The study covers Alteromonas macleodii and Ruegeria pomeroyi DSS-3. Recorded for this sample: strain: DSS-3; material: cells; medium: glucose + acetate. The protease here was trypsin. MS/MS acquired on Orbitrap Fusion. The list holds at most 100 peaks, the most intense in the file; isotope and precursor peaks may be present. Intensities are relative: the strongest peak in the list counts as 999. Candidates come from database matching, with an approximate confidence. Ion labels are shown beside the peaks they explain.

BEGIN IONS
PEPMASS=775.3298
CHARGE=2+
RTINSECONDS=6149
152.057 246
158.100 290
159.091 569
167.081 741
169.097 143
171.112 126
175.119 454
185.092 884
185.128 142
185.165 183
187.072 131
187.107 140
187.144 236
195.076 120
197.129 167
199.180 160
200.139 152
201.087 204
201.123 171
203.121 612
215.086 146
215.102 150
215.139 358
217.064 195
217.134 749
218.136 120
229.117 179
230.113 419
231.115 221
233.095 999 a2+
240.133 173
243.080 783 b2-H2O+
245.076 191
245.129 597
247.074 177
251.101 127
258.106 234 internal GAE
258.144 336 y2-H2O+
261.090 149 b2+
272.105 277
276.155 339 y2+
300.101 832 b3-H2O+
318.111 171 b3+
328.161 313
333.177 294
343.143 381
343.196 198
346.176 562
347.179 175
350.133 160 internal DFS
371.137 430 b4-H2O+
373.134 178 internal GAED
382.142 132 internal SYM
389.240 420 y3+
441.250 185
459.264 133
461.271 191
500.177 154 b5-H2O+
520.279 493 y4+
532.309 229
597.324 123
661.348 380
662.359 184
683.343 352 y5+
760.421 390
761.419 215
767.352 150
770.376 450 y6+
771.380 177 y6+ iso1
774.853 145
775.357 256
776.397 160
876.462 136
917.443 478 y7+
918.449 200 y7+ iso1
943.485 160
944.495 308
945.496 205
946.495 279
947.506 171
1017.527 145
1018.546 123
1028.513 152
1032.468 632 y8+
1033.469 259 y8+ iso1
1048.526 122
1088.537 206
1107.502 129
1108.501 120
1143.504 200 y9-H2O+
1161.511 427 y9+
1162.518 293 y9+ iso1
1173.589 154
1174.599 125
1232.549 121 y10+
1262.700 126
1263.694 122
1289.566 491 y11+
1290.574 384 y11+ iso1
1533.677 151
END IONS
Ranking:
  EMGAEDFSYMLEK (very high)
PTMs: none; Molecular formula: C67H100N14O24S2; Calculated monoisotopic mass: 1548.6476 Da; Share of listed intensity explained: 37%; Bond coverage: 10 of 12; Species: Ruegeria pomeroyi; Observed mass: 1548.645 Da; Stretches of unproven order: E1-M2, E12-K13